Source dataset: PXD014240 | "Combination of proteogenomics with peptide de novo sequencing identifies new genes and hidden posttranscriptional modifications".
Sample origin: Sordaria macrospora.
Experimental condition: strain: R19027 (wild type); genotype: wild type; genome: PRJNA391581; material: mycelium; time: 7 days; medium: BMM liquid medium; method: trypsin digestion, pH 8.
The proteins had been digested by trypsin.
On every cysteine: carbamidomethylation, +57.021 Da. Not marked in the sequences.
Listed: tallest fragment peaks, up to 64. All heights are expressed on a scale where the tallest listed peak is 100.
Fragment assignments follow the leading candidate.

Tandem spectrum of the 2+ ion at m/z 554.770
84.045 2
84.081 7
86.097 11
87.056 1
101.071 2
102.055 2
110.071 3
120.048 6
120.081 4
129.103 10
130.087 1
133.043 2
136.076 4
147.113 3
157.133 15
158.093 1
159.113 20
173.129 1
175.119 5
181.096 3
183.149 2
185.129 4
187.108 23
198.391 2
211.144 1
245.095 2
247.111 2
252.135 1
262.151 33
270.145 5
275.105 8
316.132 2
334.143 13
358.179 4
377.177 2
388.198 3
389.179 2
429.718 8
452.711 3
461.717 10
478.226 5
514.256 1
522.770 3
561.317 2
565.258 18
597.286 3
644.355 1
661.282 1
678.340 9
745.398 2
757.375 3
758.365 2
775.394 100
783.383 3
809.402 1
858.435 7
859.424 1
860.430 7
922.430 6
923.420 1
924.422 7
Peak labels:
175.119 → y1
262.151 → y2
377.177 → y3
478.226 → y4
565.258 → y5
678.340 → y6
775.394 → y7
388.198 → y7++
922.430 → y8
461.717 → y8++
187.108 → b2
334.143 → b3
158.093 → y1-NH3
758.365 → y7-NH3
858.435 → y8-CH4SO
429.718 → y8-CH4SO++
452.711 → y8-H2O++
270.145 → b3-CH4SO
316.132 → b3-H2O
783.383 → b8-CH4SO
159.113 → a2
522.770 → precursor-CH4SO++
183.149 → int. PL-CO
211.144 → int. PL
245.095 → int. M(ox)P
247.111 → int. VM(ox)
358.179 → int. M(ox)PL
86.097 → imm(L/I)
Leading candidate: SVM(ox)PLSTDSR - 99%
PTMs: oxidation on M3 | Theoretical neutral mass: 1107.5230 Da | Intensity explained: 73% | Cleavages seen: 8 of 9 | From protein: COP9 signalosome complex subunit 1 (SMACR_02267, A0A8S8ZEI0) | Location: 387-396